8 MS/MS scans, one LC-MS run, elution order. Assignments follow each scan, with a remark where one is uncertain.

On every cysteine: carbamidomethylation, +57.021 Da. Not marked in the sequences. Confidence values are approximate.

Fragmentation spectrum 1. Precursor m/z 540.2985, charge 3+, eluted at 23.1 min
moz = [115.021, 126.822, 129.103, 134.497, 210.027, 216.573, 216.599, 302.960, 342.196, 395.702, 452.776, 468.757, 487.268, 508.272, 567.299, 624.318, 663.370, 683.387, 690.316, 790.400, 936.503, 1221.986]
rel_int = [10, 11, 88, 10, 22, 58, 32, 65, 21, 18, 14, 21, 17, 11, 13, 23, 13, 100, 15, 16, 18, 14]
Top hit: HRSSVGPSKPVSQPR - strong, 90%
Precursor mass error: +2.3 ppm | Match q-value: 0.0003
Peak labels:
683.387	y6
624.318	b6
342.196	y6^2
468.757	b9^2
936.503	b9
395.702	b8-H2O^2
487.268	y4
790.400	b8-H2O
663.370	y13^2
567.299	b5
508.272	b10-H2O^2

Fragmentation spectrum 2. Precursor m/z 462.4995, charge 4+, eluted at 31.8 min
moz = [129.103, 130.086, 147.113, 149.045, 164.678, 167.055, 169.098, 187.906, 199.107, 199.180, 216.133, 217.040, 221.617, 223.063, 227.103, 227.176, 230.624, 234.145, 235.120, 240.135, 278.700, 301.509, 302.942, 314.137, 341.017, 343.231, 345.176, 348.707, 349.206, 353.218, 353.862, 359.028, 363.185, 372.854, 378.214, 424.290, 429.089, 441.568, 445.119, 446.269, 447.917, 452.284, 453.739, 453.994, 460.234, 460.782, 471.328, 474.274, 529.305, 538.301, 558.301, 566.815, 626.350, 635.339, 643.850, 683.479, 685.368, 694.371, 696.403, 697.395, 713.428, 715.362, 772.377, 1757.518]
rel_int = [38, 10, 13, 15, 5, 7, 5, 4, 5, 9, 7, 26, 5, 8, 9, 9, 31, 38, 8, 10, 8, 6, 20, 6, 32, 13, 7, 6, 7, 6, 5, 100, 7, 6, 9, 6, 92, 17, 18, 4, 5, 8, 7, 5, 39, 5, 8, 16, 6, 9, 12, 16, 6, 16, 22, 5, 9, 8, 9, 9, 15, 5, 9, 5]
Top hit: KRVSLEPHQGPGTPESK - very strong, 99%
Precursor mass error: -0.4 ppm | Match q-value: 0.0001
Peak labels:
460.234	y4
129.103	y1-H2O
234.145	y2
230.624	y4^2
643.850	b12^2
566.815	b10^2
474.274	b8^2
635.339	b12-NH3^2
713.428	b6
147.113	y1
558.301	b10-NH3^2
130.086	y1-NH3
685.368	b13-H2O^2
378.214	b10^3
696.403	b6-NH3
538.301	b9^2
772.377	y8
694.371	b13^2
345.176	y3-H2O
363.185	y3
216.133	y2-H2O
314.137	int(PES)
529.305	b9-H2O^2
348.707	b6-NH3^2
715.362	y7
221.617	y4-H2O^2

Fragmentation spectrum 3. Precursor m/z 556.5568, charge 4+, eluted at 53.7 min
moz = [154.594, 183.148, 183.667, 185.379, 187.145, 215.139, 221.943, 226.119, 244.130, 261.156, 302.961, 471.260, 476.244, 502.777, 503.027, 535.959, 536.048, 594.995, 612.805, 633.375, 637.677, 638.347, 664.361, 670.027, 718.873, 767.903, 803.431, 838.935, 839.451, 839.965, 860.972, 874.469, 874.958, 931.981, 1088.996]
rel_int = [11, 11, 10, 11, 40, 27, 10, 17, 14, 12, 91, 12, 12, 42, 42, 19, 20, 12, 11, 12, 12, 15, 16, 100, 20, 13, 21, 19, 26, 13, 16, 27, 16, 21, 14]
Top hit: MFVLFLCNLSLVPAAASKNK - weak, 60%
Peak labels:
638.347	b5
244.130	y2-NH3
261.156	y2

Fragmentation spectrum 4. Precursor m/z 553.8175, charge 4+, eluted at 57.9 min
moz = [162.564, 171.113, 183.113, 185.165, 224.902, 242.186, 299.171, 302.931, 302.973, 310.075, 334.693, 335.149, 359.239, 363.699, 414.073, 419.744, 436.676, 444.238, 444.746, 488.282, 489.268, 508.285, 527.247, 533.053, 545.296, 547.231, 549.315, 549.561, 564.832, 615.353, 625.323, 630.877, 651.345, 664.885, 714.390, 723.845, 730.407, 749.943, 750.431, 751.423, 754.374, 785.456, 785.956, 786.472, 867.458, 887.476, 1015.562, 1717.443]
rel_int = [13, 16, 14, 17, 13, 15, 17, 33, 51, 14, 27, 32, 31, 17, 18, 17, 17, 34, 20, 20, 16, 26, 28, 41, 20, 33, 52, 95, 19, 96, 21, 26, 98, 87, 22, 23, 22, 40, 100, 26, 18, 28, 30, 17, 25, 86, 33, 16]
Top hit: QTGKEVAGLVTLKHVYEIAR - very strong, 99%
Precursor mass error: +1.5 ppm | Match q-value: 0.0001
Peak labels:
651.345	y5
615.353	y10^2
549.561	precursor-NH3^4
664.885	y11^2
887.476	y7
549.315	precursor-H2O^4
749.943	y13^2
444.238	y7^2
1015.562	y8
359.239	y3
785.956	y14^2 M+1
527.247	b5-NH3
785.456	y14^2
508.285	y8^2
867.458	b9-NH3
625.323	b6-H2O
488.282	y4
564.832	y9^2
754.374	b8-NH3
171.113	int(VA)
242.186	int(LK)

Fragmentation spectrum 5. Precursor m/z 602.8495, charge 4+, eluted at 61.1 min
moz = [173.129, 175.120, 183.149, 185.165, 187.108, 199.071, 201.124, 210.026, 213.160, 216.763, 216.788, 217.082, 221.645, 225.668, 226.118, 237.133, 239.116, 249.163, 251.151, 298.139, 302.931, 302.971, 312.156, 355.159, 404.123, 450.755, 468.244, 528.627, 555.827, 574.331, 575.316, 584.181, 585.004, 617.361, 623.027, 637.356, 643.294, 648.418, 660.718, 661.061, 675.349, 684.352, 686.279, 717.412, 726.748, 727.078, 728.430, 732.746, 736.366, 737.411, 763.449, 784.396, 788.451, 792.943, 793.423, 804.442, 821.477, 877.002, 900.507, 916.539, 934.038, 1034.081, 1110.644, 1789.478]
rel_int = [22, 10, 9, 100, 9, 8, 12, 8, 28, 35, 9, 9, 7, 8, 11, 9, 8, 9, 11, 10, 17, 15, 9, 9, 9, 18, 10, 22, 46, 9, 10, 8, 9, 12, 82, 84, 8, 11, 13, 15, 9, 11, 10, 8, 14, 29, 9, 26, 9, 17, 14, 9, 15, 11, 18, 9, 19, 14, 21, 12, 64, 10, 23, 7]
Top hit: LVESLPQEIKANVAKAEAEKIK - strong, 90%
Precursor mass error: +0.1 ppm | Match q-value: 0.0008
Peak labels:
185.165	a2
623.027	y17^3
934.038	y17^2
213.160	b2
732.746	y20^3
821.477	y15^2
788.451	y7
877.002	y16-NH3^2
660.718	y18^3
916.539	y8
1034.081	y19^2
468.244	int(LPQE)
355.159	int(PQE)
717.412	y6

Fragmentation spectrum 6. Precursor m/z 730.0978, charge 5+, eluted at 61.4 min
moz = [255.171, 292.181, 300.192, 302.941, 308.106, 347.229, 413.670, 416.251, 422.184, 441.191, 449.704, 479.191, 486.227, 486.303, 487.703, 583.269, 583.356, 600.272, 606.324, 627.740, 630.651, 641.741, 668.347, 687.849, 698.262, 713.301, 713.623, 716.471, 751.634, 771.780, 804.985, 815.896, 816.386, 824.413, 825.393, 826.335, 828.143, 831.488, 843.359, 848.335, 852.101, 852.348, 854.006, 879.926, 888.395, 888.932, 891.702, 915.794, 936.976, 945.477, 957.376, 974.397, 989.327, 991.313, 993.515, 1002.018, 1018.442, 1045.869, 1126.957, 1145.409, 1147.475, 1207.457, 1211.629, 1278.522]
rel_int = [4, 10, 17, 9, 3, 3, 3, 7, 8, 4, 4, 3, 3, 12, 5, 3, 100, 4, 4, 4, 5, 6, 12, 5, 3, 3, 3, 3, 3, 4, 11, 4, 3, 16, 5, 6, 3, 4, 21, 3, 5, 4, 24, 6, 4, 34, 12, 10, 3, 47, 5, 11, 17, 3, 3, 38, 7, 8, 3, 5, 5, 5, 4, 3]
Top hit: DQGKNADNMLFCDSCDRGFHMECCDPPLTR - strong, 90%
Precursor mass error: -2.6 ppm | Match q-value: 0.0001
Peak labels:
583.356	y5
854.006	y20^3
843.359	b8
486.303	y4
891.702	y21^3
804.985	y19^3
974.397	b9
292.181	y5^2
422.184	b8^2
1018.442	y8
826.335	b8-NH3
957.376	b9-NH3
487.703	b9^2
1147.475	y9
888.395	y14^2
713.301	y17^3
1278.522	y10
1126.957	y18^2
413.670	b8-NH3^2
308.106	int(FC)
751.634	y18^3
479.191	b9-NH3^2

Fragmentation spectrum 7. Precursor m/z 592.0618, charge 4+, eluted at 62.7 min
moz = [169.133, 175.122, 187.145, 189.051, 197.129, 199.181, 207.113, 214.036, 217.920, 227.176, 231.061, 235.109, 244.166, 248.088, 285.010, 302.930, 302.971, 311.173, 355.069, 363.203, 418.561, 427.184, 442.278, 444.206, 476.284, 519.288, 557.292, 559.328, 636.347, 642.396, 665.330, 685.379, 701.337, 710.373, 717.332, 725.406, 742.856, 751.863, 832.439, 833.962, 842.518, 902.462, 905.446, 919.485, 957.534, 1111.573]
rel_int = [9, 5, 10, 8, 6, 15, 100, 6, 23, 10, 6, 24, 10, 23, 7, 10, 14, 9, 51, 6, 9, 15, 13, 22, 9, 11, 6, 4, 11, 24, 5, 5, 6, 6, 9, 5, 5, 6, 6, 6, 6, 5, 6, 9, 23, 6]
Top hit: SFTTTIHKVNSMVAYKIPVND - strong, 90%
Precursor mass error: +1.4 ppm | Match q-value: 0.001
Peak labels:
207.113	a2
235.109	b2
248.088	y2
444.206	y4
427.184	y4-NH3
476.284	int(AYKI)
919.485	y8
311.173	int(PVN)
557.292	y5
231.061	y2-NH3
363.203	int(AYK)
1111.573	b10-H2O
665.330	b12-H2O^2
902.462	y8-NH3
685.379	y6

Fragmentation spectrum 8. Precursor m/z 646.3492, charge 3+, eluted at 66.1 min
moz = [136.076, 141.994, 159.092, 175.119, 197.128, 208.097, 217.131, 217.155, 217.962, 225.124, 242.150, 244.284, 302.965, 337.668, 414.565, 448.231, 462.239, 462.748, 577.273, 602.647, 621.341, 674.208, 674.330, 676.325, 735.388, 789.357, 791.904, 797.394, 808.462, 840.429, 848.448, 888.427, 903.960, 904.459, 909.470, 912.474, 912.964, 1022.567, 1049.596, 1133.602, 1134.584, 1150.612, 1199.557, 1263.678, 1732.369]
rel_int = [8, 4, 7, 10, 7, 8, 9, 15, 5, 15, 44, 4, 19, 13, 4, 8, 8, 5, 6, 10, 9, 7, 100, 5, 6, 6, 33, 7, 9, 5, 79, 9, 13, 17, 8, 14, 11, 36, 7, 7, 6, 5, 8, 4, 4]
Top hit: LQLNLRPVDVDPECLR - very strong, 99%
Precursor mass error: +3.0 ppm | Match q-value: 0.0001
Peak labels:
674.330	y5
848.448	y14^2
242.150	b2
791.904	y13^2
904.459	y15-NH3^2 M+1
225.124	b2-NH3
912.474	y15^2
337.668	y5^2
903.960	y15-NH3^2
175.119	y1
888.427	y7
1199.557	y10
448.231	y3
1049.596	b9
197.128	int(PV)
577.273	y4
789.357	y6

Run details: Origin (species): Homo sapiens. Affinity purification–mass spectrometry to identify interaction partners of the histone acetyltransferase KAT6A. FLAG-HA-tagged wild-type KAT6A, a winged helix WH1 KQ-AA DNA-binding mutant and a FLAG-HA-GFP control were stably expressed in HEK293 cells and immunoprecipitated, in biological triplicates. Experimental condition: strain: HEK293; material: cells; extract: FLAG immunoprecipitation. Enzyme used for proteolysis: trypsin. The fragmentation method was HCD, and the measurements were made on Q Exactive HF.